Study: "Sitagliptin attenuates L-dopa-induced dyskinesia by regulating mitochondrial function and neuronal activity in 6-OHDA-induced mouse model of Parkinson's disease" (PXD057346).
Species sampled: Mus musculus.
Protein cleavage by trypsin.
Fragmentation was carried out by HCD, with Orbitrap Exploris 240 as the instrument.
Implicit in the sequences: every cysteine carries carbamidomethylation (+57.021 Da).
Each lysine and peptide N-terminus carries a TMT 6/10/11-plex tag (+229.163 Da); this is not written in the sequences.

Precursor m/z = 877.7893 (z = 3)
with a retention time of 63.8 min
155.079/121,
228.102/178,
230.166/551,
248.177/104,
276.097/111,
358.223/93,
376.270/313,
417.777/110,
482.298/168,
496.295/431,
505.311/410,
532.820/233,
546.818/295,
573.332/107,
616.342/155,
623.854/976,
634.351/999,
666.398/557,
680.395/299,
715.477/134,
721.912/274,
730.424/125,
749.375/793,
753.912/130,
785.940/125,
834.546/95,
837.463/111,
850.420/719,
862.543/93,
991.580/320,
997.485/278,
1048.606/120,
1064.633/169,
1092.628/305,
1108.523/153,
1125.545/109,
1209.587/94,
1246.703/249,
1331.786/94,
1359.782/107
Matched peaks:
mz,ion
634.351,y3
623.854,b7(2+)
749.375,y4
850.420,y5
230.166,tag ion
496.295,b4(2+)
505.311,y2
991.580,b4
376.270,y1
1092.628,b5
680.395,b8(2+)
546.818,b5(2+)
997.485,y6
1246.703,b7
1064.633,a5
616.342,y3-H2O
1108.523,y7-NH3
715.477,b2
753.912,b9(2+)
155.079,PG internal
276.097,M(ox)Q internal
1125.545,y7
1359.782,b8
834.546,a3
1331.786,a8
862.543,b3
358.223,b1
Assignment: QKFETPGIM(ox)QFTN(deam)EEK - 0.99
Precursor error: -15.6 ppm | Share of listed intensity explained: 79% | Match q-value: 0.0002 | Source protein: 2-oxoglutarate dehydrogenase complex component E1 (Ogdh, Q60597) | Position in protein: 236-251 | Protein's organism: Mus musculus